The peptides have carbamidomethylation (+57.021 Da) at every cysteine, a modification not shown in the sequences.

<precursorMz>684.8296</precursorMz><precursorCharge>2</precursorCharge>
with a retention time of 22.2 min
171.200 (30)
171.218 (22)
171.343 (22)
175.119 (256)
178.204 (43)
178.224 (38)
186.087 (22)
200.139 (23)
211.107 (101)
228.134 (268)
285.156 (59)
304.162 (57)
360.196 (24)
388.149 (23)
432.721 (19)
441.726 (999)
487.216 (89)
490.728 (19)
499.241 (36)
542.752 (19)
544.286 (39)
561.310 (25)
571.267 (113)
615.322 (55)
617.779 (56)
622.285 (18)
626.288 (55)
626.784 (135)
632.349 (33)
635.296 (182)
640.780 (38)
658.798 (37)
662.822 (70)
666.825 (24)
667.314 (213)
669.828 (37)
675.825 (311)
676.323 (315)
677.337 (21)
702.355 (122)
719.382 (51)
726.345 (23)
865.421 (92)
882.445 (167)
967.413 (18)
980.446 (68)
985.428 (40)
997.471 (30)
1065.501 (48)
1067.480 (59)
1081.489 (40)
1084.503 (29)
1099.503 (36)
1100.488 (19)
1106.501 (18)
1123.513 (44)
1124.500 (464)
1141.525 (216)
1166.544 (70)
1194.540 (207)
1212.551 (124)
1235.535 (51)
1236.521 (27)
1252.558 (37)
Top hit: VQGSDYSATRER
Reliability: high, 99%
PTMs: none
Calculated monoisotopic mass: 1367.6430 Da
Precursor error: +1.2 ppm
Intensity explained: 82%
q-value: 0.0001
Order not fixed by the main ion series: T9-R10
Peak labels: y1 175.119, y2 304.162, y4 561.310, y5 632.349, y6 719.382, y6^2 360.196, y7 882.445, y7^2 441.726, y8 997.471, y8^2 499.241, y9 1084.503, y9^2 542.752, y10 1141.525, y10^2 571.267, y11^2 635.296, b2 228.134, b3 285.156, b5 487.216, b10 1065.501, b11 1194.540, y4-NH3 544.286, y5-NH3 615.322, y6-NH3 702.355, y7-NH3 865.421, y7-H2O^2 432.721, y8-NH3 980.446, y8-NH3^2 490.728, y9-NH3 1067.480, y10-H2O 1123.513, y10-NH3 1124.500, y11-NH3 1252.558, y11-H2O^2 626.288, y11-NH3^2 626.784, b2-NH3 211.107, a2 200.139, a11 1166.544, parent-H2O^2 675.825, parent-NH3^2 676.323, int QG 186.087, int QGSD 388.149

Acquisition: Biological source: Macaca mulatta. Proteins were digested with trypsin. Run on Orbitrap Fusion Lumos, fragmented with HCD.